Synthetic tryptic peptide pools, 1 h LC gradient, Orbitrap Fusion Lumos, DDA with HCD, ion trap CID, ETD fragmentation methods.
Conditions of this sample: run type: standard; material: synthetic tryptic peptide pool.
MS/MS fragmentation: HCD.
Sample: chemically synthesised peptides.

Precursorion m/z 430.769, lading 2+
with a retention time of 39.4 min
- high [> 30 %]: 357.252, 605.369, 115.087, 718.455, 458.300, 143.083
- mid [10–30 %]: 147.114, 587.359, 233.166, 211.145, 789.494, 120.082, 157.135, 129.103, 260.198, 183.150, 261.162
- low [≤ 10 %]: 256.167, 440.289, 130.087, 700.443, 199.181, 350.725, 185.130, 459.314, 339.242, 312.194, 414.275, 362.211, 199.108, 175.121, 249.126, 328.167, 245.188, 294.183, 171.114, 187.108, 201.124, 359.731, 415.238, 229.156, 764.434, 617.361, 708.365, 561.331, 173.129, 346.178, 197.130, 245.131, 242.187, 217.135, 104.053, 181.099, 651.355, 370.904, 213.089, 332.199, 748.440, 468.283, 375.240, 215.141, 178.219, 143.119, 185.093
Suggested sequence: AALFTPLK (secure, 99%)
Matched intensity: 90% | Backbone bonds with an ion: 7 of 7 | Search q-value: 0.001 | Precursor neutral mass: 859.523 Da | Order taken from the database: none
Labelled peaks: 147.114 (y1+) | 260.198 (y2+) | 357.252 (y3+) | 458.300 (y4+) | 605.369 (y5+) | 718.455 (y6+) | 359.731 (y6++) | 789.494 (y7+) | 143.083 (b2+) | 256.167 (b3+) | 129.103 (y1-H2O+) | 130.087 (y1-NH3+) | 242.187 (y2-H2O+) | 339.242 (y3-H2O+) | 440.289 (y4-H2O+) | 587.359 (y5-H2O+) | 294.183 (y5-H2O++) | 700.443 (y6-H2O+) | 350.725 (y6-H2O++) | 115.087 (a2+) | 157.135 (internal AL-CO) | 171.114 (internal TP-CO) | 181.099 (internal TP-H2O) | 183.150 (internal PL-CO) | 185.130 (internal AL) | 199.108 (internal TP) | 211.145 (internal PL) | 233.166 (internal LF-CO) | 249.126 (internal FT) | 261.162 (internal LF) | 312.194 (internal TPL) | 328.167 (internal FTP-H2O) | 332.199 (internal ALF) | 346.178 (internal FTP) | 362.211 (internal LFT) | 120.082 (imm F)